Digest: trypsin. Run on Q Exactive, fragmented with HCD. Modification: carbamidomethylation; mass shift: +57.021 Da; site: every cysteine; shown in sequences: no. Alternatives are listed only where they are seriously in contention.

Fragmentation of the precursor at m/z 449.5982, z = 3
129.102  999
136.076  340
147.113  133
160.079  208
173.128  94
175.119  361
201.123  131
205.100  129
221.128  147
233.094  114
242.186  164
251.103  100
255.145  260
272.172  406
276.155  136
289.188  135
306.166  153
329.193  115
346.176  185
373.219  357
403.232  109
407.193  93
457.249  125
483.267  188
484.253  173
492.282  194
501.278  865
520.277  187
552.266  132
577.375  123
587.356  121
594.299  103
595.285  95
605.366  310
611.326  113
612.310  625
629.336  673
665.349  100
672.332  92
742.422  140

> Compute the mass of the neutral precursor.
The calculation (m/z − 1.00728) × 3 returns 1345.773 Da.

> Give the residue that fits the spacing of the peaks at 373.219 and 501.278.
Difference 128.059, in line with glutamine (Q) (residue mass 128.059).

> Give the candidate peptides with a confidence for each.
{"LKYSILQQTPR": 0.99}

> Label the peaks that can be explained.
501.28 = y4, 629.34 = y5, 612.31 = y5-NH3, 272.17 = y2, 175.12 = y1, 373.22 = y3, 136.08 = imm(Y), 605.37 = b5, 255.15 = y2-NH3, 492.28 = b4, 483.27 = y4-H2O, 484.25 = y4-NH3, 242.19 = b2, 306.17 = y5-H2O++, 742.42 = y6, 201.12 = internal SI, 587.36 = b5-H2O, 233.09 = internal YS-H2O, 611.33 = y5-H2O, 251.10 = internal YS, 173.13 = internal SI-CO

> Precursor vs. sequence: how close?
Error +0.7 ppm vs. calculated m/z 449.5979.

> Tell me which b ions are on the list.
b2, b4 and b5.